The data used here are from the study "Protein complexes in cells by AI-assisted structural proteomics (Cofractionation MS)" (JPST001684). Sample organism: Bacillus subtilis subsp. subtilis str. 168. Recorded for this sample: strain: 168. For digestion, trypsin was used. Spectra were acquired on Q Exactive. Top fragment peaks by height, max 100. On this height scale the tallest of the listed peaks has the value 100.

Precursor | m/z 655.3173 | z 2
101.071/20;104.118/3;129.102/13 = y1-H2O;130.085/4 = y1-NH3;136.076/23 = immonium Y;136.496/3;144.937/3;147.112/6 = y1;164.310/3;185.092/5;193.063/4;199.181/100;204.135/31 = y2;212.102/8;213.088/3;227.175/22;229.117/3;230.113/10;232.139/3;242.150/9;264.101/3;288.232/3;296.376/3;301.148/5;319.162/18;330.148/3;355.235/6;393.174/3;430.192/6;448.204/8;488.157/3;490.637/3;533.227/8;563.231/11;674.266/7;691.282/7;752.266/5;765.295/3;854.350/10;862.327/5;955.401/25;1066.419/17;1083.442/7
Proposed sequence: KTPDYEEDKGK
Certainty: speculative, 30%
Runners-up: none
Neutral mass: 1308.620 Da